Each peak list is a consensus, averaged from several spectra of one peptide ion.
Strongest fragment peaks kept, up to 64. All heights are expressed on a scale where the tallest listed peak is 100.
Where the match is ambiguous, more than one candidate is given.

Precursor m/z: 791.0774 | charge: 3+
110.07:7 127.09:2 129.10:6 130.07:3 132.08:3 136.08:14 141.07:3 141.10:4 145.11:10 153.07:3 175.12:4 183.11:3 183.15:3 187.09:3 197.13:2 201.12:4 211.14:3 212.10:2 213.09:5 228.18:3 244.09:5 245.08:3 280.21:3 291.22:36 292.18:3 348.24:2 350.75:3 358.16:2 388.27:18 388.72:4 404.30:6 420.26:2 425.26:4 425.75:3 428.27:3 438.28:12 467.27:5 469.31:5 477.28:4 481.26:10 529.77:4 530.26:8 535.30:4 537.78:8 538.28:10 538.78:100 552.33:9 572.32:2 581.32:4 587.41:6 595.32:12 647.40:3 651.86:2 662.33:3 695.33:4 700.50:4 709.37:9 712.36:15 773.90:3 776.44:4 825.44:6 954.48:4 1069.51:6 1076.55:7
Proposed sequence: (+144.10)-K(+144.10)TEEGQDILDELC(+57.02)NFK(+144.10)
ID confidence: very high, 99%
Chemical formula: C94[13C]9H167N24[15N]3O34S | Calculated monoisotopic mass: 2370.2102 Da | Matched intensity: 62% | Cleavages seen: 12 of 15 | Order not shown by the fragments: K1-E3, G5-Q6
Annotated peaks: 145.11 is tag ion, 244.09 is int. QD, 245.08 is int. DE, 291.22 is y1, 358.16 is int. LDE, 388.72 is b4++, 438.28 is y2, 481.26 is b6++, 529.77 is b7-H2O++, 530.26 is b7-NH3++, 535.30 is y3-NH3, 538.78 is b7++, 552.33 is y3, 595.32 is b8++, 647.40 is b3, 651.86 is b9++, 695.33 is y4-NH3, 709.37 is b10++, 712.36 is y4, 773.90 is b11++, 776.44 is b4, 825.44 is y5, 954.48 is y6, 1069.51 is y7, 1076.55 is b7

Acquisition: Origin (species): Plasmodium falciparum. The fragments were produced by HCD.